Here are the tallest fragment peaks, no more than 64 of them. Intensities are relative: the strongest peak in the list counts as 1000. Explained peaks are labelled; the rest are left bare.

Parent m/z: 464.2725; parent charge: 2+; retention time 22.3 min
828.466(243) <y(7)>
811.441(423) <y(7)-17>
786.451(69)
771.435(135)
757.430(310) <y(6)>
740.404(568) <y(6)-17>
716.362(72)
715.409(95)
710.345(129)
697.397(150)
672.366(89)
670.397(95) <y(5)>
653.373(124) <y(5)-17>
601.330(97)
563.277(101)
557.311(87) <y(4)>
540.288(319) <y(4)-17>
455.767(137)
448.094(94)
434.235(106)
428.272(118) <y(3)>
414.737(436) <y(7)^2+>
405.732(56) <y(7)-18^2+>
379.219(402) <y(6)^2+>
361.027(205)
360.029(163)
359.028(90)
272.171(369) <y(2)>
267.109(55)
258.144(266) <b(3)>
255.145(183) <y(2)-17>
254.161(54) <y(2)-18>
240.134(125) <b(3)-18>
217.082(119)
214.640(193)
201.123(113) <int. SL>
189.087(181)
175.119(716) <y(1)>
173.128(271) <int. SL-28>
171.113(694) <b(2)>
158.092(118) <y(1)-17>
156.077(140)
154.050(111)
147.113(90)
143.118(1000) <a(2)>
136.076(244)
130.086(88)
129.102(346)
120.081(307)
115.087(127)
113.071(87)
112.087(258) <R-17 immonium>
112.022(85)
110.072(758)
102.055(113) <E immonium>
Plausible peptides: {"VASLERPR": 0.99}
Mods: none
Formula: C39H70N14O12
Theoretical neutral mass: 926.5298 Da
Precursor error: +0.7 ppm
Share of listed intensity explained: 62%
Backbone bonds with an ion: 7 of 7
Cleavage: one end was not made by the enzyme
Residues whose order the peaks leave open: none

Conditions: Species of origin: Synechococcus elongatus PCC 7942 = FACHB-805. Experimental condition: strain: PCC 7942; material: isolated thylakoid membranes; genotype: wild type; medium: BG11; treatment: growth light (40 µmol photons m-2 s-1); time: 14 days. Cleavage enzyme: trypsin. These spectra were measured on Q Exactive.